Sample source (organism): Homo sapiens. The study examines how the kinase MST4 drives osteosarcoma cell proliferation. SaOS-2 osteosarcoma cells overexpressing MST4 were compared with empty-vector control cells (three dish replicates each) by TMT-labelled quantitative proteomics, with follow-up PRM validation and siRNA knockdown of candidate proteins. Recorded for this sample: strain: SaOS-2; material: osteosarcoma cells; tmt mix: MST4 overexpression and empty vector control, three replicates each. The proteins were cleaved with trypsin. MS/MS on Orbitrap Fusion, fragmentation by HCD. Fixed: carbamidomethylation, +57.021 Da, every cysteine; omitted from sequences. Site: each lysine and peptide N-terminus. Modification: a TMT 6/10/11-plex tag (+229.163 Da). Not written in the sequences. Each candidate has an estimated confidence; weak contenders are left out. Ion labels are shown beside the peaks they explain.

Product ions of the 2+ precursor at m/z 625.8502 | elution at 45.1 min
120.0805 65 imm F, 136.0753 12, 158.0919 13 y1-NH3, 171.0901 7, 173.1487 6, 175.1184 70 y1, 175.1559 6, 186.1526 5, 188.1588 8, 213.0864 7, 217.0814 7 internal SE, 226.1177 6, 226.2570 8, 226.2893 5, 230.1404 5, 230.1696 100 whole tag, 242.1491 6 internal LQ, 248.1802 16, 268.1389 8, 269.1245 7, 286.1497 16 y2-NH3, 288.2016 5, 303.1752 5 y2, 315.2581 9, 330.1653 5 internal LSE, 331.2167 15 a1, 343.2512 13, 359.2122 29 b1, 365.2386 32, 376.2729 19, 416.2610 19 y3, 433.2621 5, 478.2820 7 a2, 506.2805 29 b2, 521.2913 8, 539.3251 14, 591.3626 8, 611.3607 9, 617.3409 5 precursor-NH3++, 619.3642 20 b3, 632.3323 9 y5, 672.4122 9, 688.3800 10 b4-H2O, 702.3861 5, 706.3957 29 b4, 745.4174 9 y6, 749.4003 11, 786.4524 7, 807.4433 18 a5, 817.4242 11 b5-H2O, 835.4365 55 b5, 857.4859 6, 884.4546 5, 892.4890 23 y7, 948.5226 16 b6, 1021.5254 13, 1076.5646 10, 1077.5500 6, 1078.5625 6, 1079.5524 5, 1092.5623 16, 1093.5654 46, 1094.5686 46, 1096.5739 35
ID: EFLSELQR
Posterior probability: 0.99
Formula: C53[13C]4H92N13[15N]O17
Precursor error: -0.9 ppm
Intensity explained: 56%
Backbone bonds with an ion: 7 of 7
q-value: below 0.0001
Source protein: Septin-8 (SEPTIN8, Q92599)
Location: 332-339
Taxon: Homo sapiens
Neutral mass: 1249.686 Da
Order taken from the database: none